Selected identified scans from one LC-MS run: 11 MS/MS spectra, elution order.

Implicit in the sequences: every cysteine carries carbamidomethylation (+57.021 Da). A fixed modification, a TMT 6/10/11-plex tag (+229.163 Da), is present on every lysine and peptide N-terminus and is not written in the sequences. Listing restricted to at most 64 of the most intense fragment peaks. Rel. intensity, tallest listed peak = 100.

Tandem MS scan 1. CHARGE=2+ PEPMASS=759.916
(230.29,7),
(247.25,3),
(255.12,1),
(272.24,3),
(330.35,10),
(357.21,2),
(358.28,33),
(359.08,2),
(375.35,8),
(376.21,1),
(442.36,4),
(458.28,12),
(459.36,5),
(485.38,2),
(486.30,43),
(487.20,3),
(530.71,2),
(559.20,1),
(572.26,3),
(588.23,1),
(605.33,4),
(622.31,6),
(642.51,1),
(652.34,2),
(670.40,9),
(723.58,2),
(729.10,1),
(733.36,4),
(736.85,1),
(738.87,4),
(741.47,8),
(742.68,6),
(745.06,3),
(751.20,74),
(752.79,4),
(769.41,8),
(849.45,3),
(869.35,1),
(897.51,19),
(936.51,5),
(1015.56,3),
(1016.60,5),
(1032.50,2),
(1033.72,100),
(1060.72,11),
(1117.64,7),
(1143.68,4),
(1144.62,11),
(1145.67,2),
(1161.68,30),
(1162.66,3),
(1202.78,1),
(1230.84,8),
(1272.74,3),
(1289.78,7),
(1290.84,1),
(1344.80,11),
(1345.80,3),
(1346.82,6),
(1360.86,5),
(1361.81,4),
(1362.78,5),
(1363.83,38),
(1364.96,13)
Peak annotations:
mz,ion
272.24,y2-NH3
330.35,a1
358.28,b1
359.08,b1 isotope
442.36,y4-NH3
458.28,a2
459.36,y4
486.30,b2
487.20,b2 isotope
605.33,y5-NH3
622.31,y5
652.34,b4-H2O
670.40,b4
733.36,y6-NH3
741.47,a5
751.20,p-H2O 2+
769.41,b5
849.45,y7
897.51,b6
936.51,y8
1015.56,y9-H2O
1016.60,y9-NH3
1033.72,y9
1060.72,b7
1117.64,b8
1143.68,y10-H2O
1144.62,y10-NH3
1145.67,y10-NH3 isotope
1161.68,y10
1162.66,y10 isotope
1230.84,b9
1344.80,b10
1345.80,b10 isotope
Candidates, best first:
- QQPSVQYGLNR (high, 99%)

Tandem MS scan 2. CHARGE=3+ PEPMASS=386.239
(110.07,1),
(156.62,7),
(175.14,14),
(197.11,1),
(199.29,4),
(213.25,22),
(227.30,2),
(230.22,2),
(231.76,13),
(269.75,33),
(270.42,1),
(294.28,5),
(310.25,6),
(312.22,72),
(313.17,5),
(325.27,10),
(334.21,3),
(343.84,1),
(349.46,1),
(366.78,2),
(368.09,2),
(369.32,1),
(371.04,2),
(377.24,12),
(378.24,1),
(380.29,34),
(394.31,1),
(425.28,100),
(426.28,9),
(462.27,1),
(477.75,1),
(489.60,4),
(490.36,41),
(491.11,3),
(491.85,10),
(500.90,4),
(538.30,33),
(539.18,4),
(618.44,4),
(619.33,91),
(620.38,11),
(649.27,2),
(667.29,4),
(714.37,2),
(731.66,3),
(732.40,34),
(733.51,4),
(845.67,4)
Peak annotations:
mz,ion
110.07,imm H
156.62,y2 2+
175.14,y1
213.25,y3 2+
269.75,y4 2+
312.22,y2
325.27,y5-H2O 2+
334.21,y5 2+
366.78,b4 2+
377.24,b1
378.24,b1 isotope
380.29,p-H2O 3+
425.28,y3
426.28,y3 isotope
490.36,b2
491.85,b6 2+
538.30,y4
539.18,y4 isotope
619.33,b3
620.38,b3 isotope
667.29,y5
732.40,b4
733.51,b4 isotope
845.67,b5
Candidates, best first:
- FIEILHR (high, 99%)

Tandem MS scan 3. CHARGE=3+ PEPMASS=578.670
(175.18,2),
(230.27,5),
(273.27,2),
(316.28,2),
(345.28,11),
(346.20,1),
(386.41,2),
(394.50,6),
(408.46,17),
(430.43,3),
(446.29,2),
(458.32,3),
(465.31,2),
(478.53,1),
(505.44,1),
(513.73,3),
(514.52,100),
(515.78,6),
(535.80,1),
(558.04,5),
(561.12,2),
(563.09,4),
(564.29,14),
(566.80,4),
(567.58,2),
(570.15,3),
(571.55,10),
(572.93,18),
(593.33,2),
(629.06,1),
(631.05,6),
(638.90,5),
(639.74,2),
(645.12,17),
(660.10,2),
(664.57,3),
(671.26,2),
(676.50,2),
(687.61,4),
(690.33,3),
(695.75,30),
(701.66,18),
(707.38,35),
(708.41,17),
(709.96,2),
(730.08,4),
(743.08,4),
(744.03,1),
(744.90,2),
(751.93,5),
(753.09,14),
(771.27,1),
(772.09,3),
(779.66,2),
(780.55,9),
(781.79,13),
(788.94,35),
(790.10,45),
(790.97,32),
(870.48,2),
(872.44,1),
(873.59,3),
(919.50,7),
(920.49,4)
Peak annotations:
mz,ion
345.28,b1
408.46,b3 2+
430.43,a2
458.32,b2
514.52,b5 2+
571.55,b6 2+
572.93,p-H2O 3+
638.90,y9 2+
645.12,b7 2+
695.75,y10 2+
701.66,b8 2+
707.38,y6
708.41,y6 isotope
751.93,b9 2+
780.55,b10 2+
919.50,y8
920.49,y8 isotope
Candidates, best first:
- DIKPDNFLTGR (high, 99%)

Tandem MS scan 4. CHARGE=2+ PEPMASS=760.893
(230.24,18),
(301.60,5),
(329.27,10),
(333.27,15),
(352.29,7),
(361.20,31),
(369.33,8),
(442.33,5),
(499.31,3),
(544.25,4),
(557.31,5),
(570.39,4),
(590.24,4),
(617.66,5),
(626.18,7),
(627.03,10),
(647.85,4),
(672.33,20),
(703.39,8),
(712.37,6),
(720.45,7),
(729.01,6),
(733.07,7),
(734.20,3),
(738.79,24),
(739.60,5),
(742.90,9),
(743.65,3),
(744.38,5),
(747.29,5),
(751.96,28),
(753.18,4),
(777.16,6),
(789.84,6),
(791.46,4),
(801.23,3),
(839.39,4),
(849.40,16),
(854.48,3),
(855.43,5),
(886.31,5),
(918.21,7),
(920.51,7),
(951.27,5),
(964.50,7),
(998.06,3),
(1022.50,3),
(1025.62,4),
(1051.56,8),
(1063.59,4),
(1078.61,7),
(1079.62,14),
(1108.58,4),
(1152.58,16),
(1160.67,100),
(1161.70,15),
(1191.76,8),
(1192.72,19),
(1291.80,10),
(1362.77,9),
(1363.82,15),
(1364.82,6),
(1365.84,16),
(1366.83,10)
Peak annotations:
mz,ion
333.27,a1
352.29,y3-NH3
361.20,b1
369.33,y3
557.31,b3
672.33,y6
703.39,b4-NH3
720.45,b4
751.96,p-H2O 2+
849.40,b5
920.51,b6
964.50,y8
1051.56,b7
1063.59,y9
1152.58,b8
1160.67,y10
1161.70,y10 isotope
Candidates, best first:
- MPVYEAMTPPR (high, 99%)

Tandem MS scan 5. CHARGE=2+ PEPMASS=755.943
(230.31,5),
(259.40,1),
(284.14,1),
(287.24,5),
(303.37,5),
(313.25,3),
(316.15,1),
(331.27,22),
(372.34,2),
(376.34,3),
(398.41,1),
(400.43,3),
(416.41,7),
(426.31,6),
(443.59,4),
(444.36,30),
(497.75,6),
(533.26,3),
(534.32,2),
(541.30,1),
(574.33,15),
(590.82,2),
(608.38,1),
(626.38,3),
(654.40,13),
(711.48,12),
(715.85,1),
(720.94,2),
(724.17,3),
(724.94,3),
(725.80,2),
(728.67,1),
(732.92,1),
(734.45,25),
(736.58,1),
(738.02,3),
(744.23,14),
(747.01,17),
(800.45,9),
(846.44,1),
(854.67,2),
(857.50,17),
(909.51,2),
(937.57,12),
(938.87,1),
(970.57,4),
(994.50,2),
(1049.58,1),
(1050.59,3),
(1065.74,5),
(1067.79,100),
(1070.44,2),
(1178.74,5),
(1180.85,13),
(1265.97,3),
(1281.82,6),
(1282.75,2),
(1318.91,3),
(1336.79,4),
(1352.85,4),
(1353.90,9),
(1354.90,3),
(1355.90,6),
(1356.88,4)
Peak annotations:
mz,ion
303.37,a1
331.27,b1
416.41,a2
426.31,b2-H2O
444.36,b2
574.33,y6
654.40,b4
711.48,b5
747.01,p-H2O 2+
800.45,y8
857.50,y9
937.57,b7
970.57,y10
994.50,b8
1049.58,y11-H2O
1050.59,y11-NH3
1065.74,b9
1067.79,y11
1178.74,b10
1180.85,y12
1318.91,b12-H2O
1336.79,b12
Candidates, best first:
- TLPLGPEGALSAR (high, 99%)

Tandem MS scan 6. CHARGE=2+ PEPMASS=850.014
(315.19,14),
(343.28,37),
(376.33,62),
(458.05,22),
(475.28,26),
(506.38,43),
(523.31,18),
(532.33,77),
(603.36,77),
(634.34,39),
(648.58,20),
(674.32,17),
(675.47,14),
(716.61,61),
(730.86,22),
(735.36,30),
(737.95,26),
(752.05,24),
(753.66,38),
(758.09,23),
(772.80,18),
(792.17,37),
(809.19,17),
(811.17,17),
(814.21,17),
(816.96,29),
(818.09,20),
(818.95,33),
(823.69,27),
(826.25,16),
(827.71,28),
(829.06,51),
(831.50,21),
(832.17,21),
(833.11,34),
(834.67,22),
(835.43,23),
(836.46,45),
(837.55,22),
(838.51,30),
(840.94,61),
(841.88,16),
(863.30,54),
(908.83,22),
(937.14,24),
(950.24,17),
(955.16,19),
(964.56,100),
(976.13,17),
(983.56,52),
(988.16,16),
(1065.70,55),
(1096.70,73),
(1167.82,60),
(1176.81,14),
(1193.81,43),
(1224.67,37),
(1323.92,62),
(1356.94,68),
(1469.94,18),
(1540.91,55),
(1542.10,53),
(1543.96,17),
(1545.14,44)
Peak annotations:
mz,ion
315.19,a1
343.28,b1
376.33,y1
475.28,y2
506.38,b2
532.33,y3
603.36,y4
634.34,b3
716.61,y5
735.36,b4
836.46,b5
837.55,b5 isotope
840.94,p-H2O 2+
863.30,y6
964.56,y7
983.56,b6
1065.70,y8
1096.70,b7
1167.82,b8
1176.81,y9-NH3
1193.81,y9
1224.67,b9
1323.92,b10
1356.94,y10
Candidates, best first:
- LYQTTFLAGVK (high, 99%)

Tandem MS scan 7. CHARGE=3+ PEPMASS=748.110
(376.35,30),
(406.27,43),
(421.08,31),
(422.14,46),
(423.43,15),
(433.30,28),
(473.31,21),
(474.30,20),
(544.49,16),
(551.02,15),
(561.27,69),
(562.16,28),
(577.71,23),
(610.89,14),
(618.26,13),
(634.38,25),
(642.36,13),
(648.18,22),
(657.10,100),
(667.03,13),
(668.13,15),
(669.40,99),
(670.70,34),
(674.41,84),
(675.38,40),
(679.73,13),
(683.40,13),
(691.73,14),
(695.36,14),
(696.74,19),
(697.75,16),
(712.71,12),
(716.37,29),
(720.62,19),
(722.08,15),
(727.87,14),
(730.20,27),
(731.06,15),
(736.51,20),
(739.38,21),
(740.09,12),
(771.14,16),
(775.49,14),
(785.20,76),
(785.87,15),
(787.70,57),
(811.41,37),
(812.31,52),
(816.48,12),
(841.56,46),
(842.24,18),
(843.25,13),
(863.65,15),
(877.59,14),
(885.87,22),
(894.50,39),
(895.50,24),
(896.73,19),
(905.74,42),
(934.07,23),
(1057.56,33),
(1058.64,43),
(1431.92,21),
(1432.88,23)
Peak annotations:
mz,ion
376.35,y1
406.27,y5 2+
433.30,y2
473.31,b2
561.27,y3
562.16,y3 isotope
667.03,b10 2+
669.40,b4
674.41,y4
675.38,y4 isotope
716.37,b11 2+
739.38,y11 2+
785.20,b12 2+
787.70,y12 2+
811.41,y5
841.56,b13 2+
885.87,y14 2+
894.50,b6
895.50,b6 isotope
905.74,b14 2+
934.07,b15 2+
1431.92,b11
1432.88,b11 isotope
Candidates, best first:
- GWPVPQPVELVHIQGK (high, 99%)

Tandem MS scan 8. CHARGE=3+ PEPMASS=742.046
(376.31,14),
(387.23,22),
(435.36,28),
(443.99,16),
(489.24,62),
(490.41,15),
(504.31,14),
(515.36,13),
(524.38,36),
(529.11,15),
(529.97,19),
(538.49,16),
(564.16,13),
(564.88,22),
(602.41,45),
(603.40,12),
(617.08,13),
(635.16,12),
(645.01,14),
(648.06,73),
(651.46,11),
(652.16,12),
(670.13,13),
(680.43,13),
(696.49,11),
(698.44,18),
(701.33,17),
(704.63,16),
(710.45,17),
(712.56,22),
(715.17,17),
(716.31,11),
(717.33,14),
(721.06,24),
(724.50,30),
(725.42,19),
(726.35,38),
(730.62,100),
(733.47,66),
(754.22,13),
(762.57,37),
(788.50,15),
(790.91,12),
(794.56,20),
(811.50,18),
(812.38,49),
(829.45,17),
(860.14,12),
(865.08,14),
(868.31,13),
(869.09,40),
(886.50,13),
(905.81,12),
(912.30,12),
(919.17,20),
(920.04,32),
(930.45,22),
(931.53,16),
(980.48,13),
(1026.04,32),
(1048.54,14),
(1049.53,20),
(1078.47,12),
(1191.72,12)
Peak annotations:
mz,ion
489.24,y4
490.41,y4 isotope
515.36,b3
602.41,y5
603.40,y5 isotope
648.06,b10 2+
670.13,y11 2+
698.44,y12 2+
701.33,y6
762.57,b12 2+
790.91,y14 2+
812.38,b13 2+ or b6-NH3
829.45,b6
868.31,b14 2+ or b7-H2O
886.50,b7
930.45,y8
931.53,y8 isotope
1191.72,y10
Candidates, best first:
- TLAENAGM[+15.9949]NFNDVLSNLR (high, 99%)

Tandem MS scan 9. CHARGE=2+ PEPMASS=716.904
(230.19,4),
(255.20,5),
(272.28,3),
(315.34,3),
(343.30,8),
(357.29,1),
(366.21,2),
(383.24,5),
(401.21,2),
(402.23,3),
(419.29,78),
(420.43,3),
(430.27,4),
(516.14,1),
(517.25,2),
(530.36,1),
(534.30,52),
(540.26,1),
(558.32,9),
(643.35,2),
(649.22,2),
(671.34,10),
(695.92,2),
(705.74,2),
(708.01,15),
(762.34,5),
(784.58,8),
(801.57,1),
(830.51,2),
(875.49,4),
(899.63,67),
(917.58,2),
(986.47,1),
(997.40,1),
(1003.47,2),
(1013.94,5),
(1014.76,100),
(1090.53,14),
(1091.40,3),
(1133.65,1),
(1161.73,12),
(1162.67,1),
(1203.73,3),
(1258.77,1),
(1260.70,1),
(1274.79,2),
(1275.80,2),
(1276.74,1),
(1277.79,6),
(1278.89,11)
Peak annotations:
mz,ion
255.20,y2-NH3
272.28,y2
315.34,a1
343.30,b1
401.21,y3-H2O
419.29,y3
420.43,y3 isotope
430.27,b2
534.30,y4
558.32,b3
649.22,y5
671.34,b4
708.01,p-H2O 2+
762.34,y6
784.58,b5
875.49,y7
899.63,b6
1003.47,y8
1014.76,b7
1090.53,y9
1091.40,y9 isotope
1161.73,b8
1162.67,b8 isotope
1258.77,b9
Candidates, best first:
- LSQILDDFPR (high, 99%)

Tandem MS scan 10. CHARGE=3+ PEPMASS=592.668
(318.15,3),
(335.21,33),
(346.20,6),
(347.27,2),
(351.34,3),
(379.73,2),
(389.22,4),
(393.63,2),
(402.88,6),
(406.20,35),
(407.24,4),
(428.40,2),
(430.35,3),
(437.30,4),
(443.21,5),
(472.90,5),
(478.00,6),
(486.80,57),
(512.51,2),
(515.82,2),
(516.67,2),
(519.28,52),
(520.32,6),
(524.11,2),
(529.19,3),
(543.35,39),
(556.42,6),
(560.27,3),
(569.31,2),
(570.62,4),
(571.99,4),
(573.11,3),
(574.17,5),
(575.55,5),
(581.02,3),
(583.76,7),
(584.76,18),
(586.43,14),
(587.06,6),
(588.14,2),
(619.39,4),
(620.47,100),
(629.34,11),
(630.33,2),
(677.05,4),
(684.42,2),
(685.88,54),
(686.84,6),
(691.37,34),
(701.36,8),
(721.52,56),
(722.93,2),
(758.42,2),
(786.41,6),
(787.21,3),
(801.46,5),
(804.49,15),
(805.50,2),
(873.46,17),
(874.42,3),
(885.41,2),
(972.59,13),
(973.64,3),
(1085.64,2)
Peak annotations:
mz,ion
318.15,y2-NH3
335.21,y2
346.20,y6 2+
389.22,y3-NH3
402.88,y7 2+
406.20,y3
407.24,y3 isotope
430.35,b2
437.30,b7 2+
486.80,b8 2+
519.28,y4
520.32,y4 isotope
543.35,b9 2+
584.76,b10-H2O 2+
620.47,b11-H2O 2+
629.34,b11 2+
685.88,b12 2+
691.37,y6
701.36,b5
721.52,b13 2+
786.41,y7-H2O
801.46,b14 2+
804.49,y7
805.50,y7 isotope
873.46,b7
874.42,b7 isotope
972.59,b8
973.64,b8 isotope
1085.64,b9
Candidates, best first:
- SLGTLGDVLTAIACR (high, 99%)

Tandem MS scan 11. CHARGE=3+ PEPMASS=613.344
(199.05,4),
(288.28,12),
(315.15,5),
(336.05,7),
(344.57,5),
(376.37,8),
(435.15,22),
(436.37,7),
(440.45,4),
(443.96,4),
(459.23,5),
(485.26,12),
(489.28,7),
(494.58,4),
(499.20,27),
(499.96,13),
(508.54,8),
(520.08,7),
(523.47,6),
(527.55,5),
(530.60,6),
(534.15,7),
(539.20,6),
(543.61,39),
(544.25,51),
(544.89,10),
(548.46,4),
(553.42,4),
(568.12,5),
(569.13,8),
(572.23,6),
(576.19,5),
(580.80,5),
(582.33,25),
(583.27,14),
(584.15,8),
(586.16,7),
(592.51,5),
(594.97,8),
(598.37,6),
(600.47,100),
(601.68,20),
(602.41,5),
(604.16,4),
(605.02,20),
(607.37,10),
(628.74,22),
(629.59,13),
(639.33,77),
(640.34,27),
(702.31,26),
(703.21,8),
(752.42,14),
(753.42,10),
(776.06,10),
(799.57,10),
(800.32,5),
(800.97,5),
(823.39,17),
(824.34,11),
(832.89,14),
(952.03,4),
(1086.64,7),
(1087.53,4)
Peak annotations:
mz,ion
288.28,y2
435.15,y3
485.26,b3
499.20,b7-H2O 2+
544.25,b8 2+
582.33,y4
600.47,b9 2+
607.37,p-H2O 3+
628.74,b10 2+
639.33,y5
640.34,y5 isotope
702.31,b11 2+
752.42,y6
776.06,b12 2+
799.57,b5
823.39,y7
824.34,y7 isotope
832.89,b13 2+
1086.64,b8
1087.53,b8 isotope
Candidates, best first:
- AALWQSEALGFFLR (high, 99%)

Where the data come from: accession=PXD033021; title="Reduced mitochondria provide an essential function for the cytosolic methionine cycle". Sample origin: Paratrimastix pyriformis. Experimental condition: material: cells; tmt channels: differential centrifugation subcellular fractions (LOPIT). Digestion: trypsin. Peptides were fragmented with CID and the spectra were recorded on Orbitrap Fusion. The fragment scans are low resolution (about ±0.5 m/z).